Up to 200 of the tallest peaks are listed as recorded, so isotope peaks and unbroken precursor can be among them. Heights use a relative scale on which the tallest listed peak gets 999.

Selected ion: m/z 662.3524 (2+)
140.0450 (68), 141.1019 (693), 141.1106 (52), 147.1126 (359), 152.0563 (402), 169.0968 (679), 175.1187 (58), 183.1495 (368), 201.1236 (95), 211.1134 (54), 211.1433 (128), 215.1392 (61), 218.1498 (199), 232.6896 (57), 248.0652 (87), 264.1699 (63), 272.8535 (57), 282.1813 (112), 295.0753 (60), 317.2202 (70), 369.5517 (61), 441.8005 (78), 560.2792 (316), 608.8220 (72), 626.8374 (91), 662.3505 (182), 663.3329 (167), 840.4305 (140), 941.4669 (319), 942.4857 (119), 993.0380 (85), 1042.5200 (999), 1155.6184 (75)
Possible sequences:
1) APLTTC(+57.02)YSLVAK (confidence 99%)
Modifications: carbamidomethylation on C6 | Calculated mass: 1322.6904 Da | Precursor error: -0.1 ppm | Intensity explained: 72% | Bond coverage: 8 of 11 | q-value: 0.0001 | Neutral mass: 1322.690 Da
Labelled peaks:
141.1019: a2
147.1126: y1
169.0968: b2
183.1495: PL-CO internal
201.1236: y2-NH3
211.1433: PL internal
215.1392: LT internal
218.1498: y2
264.1699: b3-H2O
282.1813: b3
317.2202: y3
626.8374: y11²⁺
662.3505: precursor²⁺
840.4305: y7
941.4669: y8
1042.5200: y9
1155.6184: y10

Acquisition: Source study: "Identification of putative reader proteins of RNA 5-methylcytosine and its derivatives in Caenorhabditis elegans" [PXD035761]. The material is from Caenorhabditis elegans. The sample: material: whole worm lysate, RNA bait pulldown; time: gravid adult; medium: NGM plates with E. coli HB101. Peptides were generated by digestion with trypsin. Instrument for these spectra: Q Exactive. Multiply charged fragments may be listed at their singly charged m/z, since the data were charge-deconvoluted.